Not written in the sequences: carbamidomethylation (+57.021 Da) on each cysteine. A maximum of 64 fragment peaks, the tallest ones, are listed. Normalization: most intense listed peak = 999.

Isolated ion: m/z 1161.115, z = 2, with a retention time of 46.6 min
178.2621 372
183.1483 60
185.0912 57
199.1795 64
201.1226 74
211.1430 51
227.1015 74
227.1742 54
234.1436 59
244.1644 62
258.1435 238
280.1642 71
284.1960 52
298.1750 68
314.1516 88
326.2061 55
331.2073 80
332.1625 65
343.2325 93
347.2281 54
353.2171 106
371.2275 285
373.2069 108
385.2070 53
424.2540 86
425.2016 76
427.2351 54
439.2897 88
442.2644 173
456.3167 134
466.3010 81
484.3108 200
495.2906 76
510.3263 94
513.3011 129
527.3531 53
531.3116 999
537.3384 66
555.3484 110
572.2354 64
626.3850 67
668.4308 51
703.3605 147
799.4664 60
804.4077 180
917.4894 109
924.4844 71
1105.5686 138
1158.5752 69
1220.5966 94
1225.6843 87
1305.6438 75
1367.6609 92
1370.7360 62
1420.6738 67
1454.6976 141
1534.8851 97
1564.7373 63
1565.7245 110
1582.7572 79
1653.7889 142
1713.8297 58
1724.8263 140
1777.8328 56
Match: LLSGLLAAQSFDSTLTGDPSLSK
Probability correct: 98%
Modified residues: none
Formula: C102H169N25O36
Explained intensity: 63%
Peak labels: PS internal at 185.09 | a2 at 199.18 | LS internal at 201.12 | b2 at 227.17 | y2 at 234.14 | LSG internal at 258.14 | PSL-H2O internal at 280.16 | GLL internal at 284.20 | PSL internal at 298.18 | a4 at 343.23 | y3 at 347.23 | b4-H2O at 353.22 | b4 at 371.23 | TLTG internal at 373.21 | PSLS internal at 385.21 | a5 at 456.32 | b5-H2O at 466.30 | b5 at 484.31 | y5-H2O at 513.30 | y5 at 531.31 | b7 at 668.43 | y7 at 703.36 | y8 at 804.41 | y9 at 917.49 | y11 at 1105.57 | y12 at 1220.60 | y13 at 1367.66 | y14 at 1454.70 | y15-H2O at 1564.74 | y15-NH3 at 1565.72 | y15 at 1582.76 | y16 at 1653.79 | y17 at 1724.83

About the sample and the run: Digestion enzyme: trypsin. Acquired on Orbitrap Fusion Lumos with HCD.